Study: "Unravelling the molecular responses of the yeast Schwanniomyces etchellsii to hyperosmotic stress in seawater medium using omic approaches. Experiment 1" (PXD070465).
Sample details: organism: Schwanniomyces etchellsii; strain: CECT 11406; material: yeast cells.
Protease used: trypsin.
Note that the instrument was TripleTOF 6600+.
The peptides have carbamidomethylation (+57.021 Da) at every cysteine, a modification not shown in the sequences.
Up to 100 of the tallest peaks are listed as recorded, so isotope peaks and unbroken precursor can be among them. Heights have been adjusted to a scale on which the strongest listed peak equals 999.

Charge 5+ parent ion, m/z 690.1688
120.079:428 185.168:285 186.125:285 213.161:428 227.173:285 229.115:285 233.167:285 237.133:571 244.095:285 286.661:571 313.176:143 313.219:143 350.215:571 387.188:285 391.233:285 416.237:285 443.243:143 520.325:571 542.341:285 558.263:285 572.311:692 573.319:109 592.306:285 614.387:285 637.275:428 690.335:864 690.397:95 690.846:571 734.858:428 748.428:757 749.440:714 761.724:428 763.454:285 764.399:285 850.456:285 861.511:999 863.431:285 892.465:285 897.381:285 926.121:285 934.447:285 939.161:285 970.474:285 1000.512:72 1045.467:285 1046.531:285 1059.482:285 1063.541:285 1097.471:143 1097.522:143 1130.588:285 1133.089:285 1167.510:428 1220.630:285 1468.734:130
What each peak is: 861.511 = b8; 748.428 = b7; 572.311 = y5; 237.133 = b2; 286.661 = y5(2+); 350.215 = b3; 520.325 = b5; 120.079 = immonium F; 573.319 = y5 isotope
Top candidate: VHLVAIDIFTGKKLEDLSPSTHNMEVPNVSR
Reliability: 0.60
Precursor neutral mass: 3445.808 Da